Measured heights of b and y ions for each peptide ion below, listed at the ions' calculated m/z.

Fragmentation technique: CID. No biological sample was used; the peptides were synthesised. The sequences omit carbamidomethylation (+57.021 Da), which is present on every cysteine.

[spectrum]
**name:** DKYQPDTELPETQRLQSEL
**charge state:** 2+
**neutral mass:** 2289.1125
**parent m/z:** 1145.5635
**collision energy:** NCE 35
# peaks
407.193=4 = b3
535.251=10 = b4
632.304=3 = b5
745.420=8 = y6
747.331=22 = b6
829.915=3 = y14++
848.378=4 = b7
851.408=2 = b14++
873.479=6 = y7
878.442=12 = y15++
907.950=3 = b15++
942.471=6 = y16++
971.979=12 = b16++
974.527=20 = y8
977.421=10 = b8
1015.495=8 = b17++
1024.003=6 = y17++
1080.016=29 = b18++
1088.050=73 = y18++
1090.505=32 = b9
1103.569=3 = y9
1200.622=100 = y10
1313.706=30 = y11
1316.600=8 = b11
1417.648=2 = b12
1442.749=8 = y12
1543.796=41 = y13
1545.707=12 = b13
1658.823=3 = y14
1701.808=2 = b14
1755.876=63 = y15
1814.892=1 = b15
1883.935=2 = y16

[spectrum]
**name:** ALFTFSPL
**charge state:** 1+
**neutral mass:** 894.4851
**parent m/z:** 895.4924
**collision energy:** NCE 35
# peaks
316.187=2 = y3
332.197=1 = b3
433.245=4 = b4
463.255=2 = y4
564.303=6 = y5
580.313=17 = b5
667.345=100 = b6
711.371=11 = y6
764.398=3 = b7

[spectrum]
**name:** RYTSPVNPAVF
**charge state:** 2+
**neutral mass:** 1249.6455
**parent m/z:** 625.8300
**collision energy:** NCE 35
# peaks
265.155=2 = y2
433.245=7 = y4
458.238=2 = b8++
493.756=25 = b9++
508.251=1 = b4
543.291=100 = b10++
547.287=2 = y5
704.373=2 = b6
743.409=1 = y7
818.416=10 = b7
986.505=8 = b9
1085.574=2 = b10

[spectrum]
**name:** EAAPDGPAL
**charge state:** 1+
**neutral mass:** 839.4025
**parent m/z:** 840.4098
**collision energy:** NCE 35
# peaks
300.192=2 = y3
357.213=5 = y4
484.204=2 = b5
541.225=4 = b6
569.293=100 = y6
640.330=22 = y7
709.315=10 = b8

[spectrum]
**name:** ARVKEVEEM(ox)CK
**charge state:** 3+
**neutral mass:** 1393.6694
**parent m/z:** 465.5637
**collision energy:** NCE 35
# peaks
147.113=8 = y1
228.146=32 = b2
292.679=46 = b5++
307.143=17 = y2
327.214=17 = b3
342.214=67 = b6++
356.636=5 = y5++
406.170=11 = y6++
406.735=30 = b7++
454.179=100 = y3
455.309=75 = b4
471.256=6 = b8++
534.739=3 = y8++
544.774=13 = b9++
583.221=68 = y4
584.352=73 = b5
624.789=49 = b10++
683.420=14 = b6
712.264=76 = y5
811.332=21 = y6
812.462=11 = b7
940.375=5 = y7
941.505=3 = b8

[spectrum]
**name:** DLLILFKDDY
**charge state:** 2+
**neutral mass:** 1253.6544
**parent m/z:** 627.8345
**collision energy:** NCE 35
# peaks
182.081=10 = y1
229.118=9 = b2
297.108=4 = y2
342.202=20 = b3
400.695=4 = y6++
455.286=32 = b4
457.237=3 = y7++
479.784=2 = b8++
513.779=12 = y8++
537.297=100 = b9++
540.230=21 = y4
568.370=53 = b5
687.298=38 = y5
715.439=9 = b6
800.383=58 = y6
843.534=5 = b7
913.467=15 = y7
958.561=2 = b8
1026.551=10 = y8
1073.588=20 = b9

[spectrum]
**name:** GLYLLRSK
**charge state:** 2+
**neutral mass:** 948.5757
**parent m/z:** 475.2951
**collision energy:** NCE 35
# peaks
147.113=1 = y1
171.113=6 = b2
234.145=5 = y2
308.711=2 = y5++
334.176=32 = b3
390.246=100 = y3
402.242=3 = b7++
447.260=16 = b4
503.330=71 = y4
560.344=3 = b5
616.414=64 = y5
716.445=11 = b6
779.477=44 = y6
803.477=6 = b7

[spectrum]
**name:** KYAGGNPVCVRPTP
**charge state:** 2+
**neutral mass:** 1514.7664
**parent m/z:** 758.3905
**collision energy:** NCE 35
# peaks
292.166=6 = b2
314.171=3 = y3
363.203=2 = b3
414.723=2 = y7++
420.224=4 = b4
463.250=7 = y8++
470.272=19 = y4
474.224=1 = b9++
477.246=6 = b5
520.271=2 = y9++
569.341=11 = y5
577.293=3 = y11++
591.289=16 = b6
601.809=11 = b11++
612.811=7 = y12++
650.335=4 = b12++
688.341=3 = b7
694.343=21 = y13++
700.859=31 = b13++
729.371=33 = y6
787.410=11 = b8
828.440=10 = y7
925.492=100 = y8
947.440=4 = b9
1039.535=14 = y9
1046.509=10 = b10
1096.557=9 = y10
1153.578=29 = y11
1202.610=9 = b11
1224.615=40 = y12
1387.679=17 = y13

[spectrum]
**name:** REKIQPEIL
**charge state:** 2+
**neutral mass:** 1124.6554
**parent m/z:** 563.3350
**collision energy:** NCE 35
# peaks
245.186=4 = y2
286.151=2 = b2
376.724=2 = b6++
414.246=3 = b3
441.246=27 = b7++
471.281=22 = y4
497.788=100 = b8++
527.330=9 = b4
599.340=1 = y5
655.389=41 = b5
752.441=1 = b6
881.484=6 = b7

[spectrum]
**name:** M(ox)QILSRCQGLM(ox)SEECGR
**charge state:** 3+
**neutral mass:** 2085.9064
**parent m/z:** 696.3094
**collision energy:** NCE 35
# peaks
276.101=8 = b2
325.632=4 = y5++
369.148=2 = y6++
373.205=3 = b6++
389.185=18 = b3
392.171=4 = y3
442.665=5 = y7++
453.220=1 = b7++
499.208=4 = y8++
502.269=8 = b4
517.250=4 = b8++
521.214=10 = y4
527.718=3 = y9++
545.760=13 = b9++
589.301=8 = b5
591.748=3 = y10++
602.302=14 = b10++
650.256=14 = y5
671.763=6 = y11++
675.820=27 = b11++
719.336=6 = b12++
737.288=20 = y6
745.403=4 = b6
749.813=10 = y12++
783.857=9 = b13++
793.329=44 = y13++
848.379=4 = b14++
849.871=100 = y14++
884.324=22 = y7
905.433=3 = b7
906.414=75 = y15++
928.394=2 = b15++
956.905=3 = b16++
970.443=8 = y16++
997.408=2 = y8
1033.492=5 = b8
1054.429=5 = y9
1090.513=3 = b9
1182.488=1 = y10
1203.597=3 = b10

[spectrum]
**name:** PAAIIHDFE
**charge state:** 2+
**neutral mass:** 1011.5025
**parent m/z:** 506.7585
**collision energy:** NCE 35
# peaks
148.060=4 = y1
169.097=21 = b2
240.134=28 = b3
295.129=27 = y2
302.184=4 = b6++
353.218=33 = b4
359.698=88 = b7++
387.195=2 = y6++
410.156=8 = y3
433.232=69 = b8++
458.232=3 = y8++
466.302=22 = b5
547.215=50 = y4
603.361=32 = b6
660.299=46 = y5
718.388=50 = b7
773.383=26 = y6
844.420=100 = y7
865.457=27 = b8
915.457=32 = y8

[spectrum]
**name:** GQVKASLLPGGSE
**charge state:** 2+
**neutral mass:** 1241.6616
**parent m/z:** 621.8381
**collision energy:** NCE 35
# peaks
235.092=2 = y2
292.114=1 = y3
399.248=2 = b8++
446.188=100 = y5
476.285=3 = b10++
504.795=2 = b11++
548.311=15 = b12++
559.272=12 = y6
571.320=2 = b6
593.327=2 = y12++
684.404=12 = b7
797.488=97 = b8
894.541=3 = b9
951.562=4 = b10
1008.584=5 = b11
1095.616=3 = b12